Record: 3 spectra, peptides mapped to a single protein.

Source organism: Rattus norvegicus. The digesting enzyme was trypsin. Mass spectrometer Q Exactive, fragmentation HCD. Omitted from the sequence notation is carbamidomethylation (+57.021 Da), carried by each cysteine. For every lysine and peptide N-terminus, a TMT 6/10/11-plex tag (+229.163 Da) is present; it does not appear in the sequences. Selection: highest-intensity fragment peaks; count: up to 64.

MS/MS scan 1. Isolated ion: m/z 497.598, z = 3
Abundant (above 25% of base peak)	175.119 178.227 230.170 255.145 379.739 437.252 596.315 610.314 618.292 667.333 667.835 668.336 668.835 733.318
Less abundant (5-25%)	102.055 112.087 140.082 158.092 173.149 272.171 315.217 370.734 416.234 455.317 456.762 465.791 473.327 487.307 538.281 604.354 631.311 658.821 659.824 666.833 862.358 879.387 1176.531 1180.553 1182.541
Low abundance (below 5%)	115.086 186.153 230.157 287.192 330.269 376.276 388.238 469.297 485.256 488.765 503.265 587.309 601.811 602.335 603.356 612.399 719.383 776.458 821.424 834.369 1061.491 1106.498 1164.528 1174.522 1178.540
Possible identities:
* GESDDEKPR | firm
Marked peaks:
230.170 whole tag
379.739 y4^2
733.318 b5
618.292 b4
437.252 y5^2
255.145 y2-NH3
175.119 y1
610.314 b7^2
272.171 y2
862.358 b6
538.281 y7^2
416.234 b2
315.217 y3^2
370.734 y4-H2O^2
487.307 internal EK
102.055 imm(E)
112.087 imm(R-NH3)
455.317 internal KP
158.092 y1-NH3
388.238 a2
503.265 b3
287.192 b1
602.335 internal DEK
612.399 y3-NH3
834.369 a6
485.256 b3-H2O
469.297 internal EK-H2O

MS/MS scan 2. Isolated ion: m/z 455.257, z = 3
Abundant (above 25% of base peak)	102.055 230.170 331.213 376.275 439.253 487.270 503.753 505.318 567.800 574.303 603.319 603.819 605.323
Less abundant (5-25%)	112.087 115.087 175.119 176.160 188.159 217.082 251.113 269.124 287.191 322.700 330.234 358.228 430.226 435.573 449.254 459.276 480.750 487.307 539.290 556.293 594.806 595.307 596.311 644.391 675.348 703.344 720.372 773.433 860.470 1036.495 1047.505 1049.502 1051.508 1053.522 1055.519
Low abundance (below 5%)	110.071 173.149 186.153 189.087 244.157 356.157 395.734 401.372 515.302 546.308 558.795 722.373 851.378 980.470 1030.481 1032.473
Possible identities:
* GAESEREK | firm
Marked peaks:
230.170 whole tag
487.270 b3
376.275 y1
505.318 y2
574.303 b4
439.253 y5^2
102.055 imm(E)
331.213 y3^2
358.228 b2
644.391 y3-NH3
703.344 b5
459.276 a3
322.700 y3-NH3^2
556.293 b4-H2O
487.307 y2-H2O
675.348 a5
430.226 b6^2
287.191 b1
112.087 imm(R-NH3)
330.234 a2
539.290 y7^2
449.254 precursor-H2O^3
860.470 y5-NH3
773.433 y4-NH3
244.157 y2-H2O^2
546.308 a4
395.734 y4^2

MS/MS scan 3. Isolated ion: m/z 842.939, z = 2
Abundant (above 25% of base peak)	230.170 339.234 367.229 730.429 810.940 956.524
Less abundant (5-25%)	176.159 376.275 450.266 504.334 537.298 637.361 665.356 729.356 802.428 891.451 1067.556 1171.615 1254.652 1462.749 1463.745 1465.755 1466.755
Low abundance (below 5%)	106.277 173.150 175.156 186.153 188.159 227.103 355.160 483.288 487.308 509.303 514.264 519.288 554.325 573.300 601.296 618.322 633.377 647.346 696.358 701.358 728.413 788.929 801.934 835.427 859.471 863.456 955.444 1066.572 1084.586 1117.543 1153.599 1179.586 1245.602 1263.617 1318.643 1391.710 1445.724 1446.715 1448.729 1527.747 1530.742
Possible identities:
* HM[+15.9949]SQPEPEQK | firm
Marked peaks:
810.940 precursor-CH4SO^2
230.170 whole tag
730.429 y4
956.524 y6
339.234 a1
367.229 b1
665.356 b4-CH4SO
891.451 b6-CH4SO
504.334 y2
376.275 y1
1254.652 y9-CH4SO
450.266 b2-CH4SO
1171.615 y8
729.356 b4
537.298 b3-CH4SO
1067.556 y7-NH3
514.264 b2
1117.543 b8-CH4SO
859.471 y5
955.444 b6
1084.586 y7
701.358 a4
601.296 b3
1245.602 b9-CH4SO
573.300 a3
487.308 y2-NH3
355.160 internal QPE
1066.572 y7-H2O
633.377 y3
1153.599 y8-H2O
1318.643 y9

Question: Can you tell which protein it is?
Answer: Apoptotic chromatin condensation inducer in the nucleus (Acin1, E9PST5).

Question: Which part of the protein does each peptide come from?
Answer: GESDDEKPR (214-222), GAESEREK (518-525), HMSQPEPEQK (709-718).

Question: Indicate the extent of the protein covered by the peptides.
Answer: Coverage 2% (27/1339 residues).